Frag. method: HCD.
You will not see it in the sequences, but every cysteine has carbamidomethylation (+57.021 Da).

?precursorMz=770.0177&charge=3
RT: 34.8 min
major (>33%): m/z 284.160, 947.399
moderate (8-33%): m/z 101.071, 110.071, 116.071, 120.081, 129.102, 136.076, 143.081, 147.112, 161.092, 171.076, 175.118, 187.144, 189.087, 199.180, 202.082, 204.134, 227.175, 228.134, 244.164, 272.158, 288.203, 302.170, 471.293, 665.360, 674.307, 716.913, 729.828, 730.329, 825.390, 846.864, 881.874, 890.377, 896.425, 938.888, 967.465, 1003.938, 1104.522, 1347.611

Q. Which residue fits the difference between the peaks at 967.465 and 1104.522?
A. The gap comes to 137.057. The residue that fits is histidine (H), residue mass 137.059.

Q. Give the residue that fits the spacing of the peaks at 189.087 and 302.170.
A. Measured gap 113.083 versus residue mass 113.084: a match to leucine or isoleucine (L/I).

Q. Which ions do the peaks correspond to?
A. 175.118 (y1); 288.203 (y2); 665.360 (y5); 825.390 (y6); 896.425 (y7); 967.465 (y8); 1104.522 (y9); 1347.611 (y12); 674.307 (y12++); 846.864 (y15++); 890.377 (y16++); 947.399 (y17++); 1003.938 (y18++); 189.087 (b2); 302.170 (b3); 729.828 (y13-NH3++); 938.888 (y17-NH3++); 171.076 (b2-H2O); 284.160 (b3-H2O); 161.092 (a2); 143.081 (internal AA); 199.180 (internal LL-CO); 202.082 (internal NS); 227.175 (internal LL); 228.134 (internal LN); 101.071 (Q immonium); 110.071 (H immonium); 120.081 (F immonium); 730.329 (y13-NH3++ 13C)

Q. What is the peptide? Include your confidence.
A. STLLNSGCQGGEHAACFTELR
Assignment confidence: 99%
Alternatives: none in contention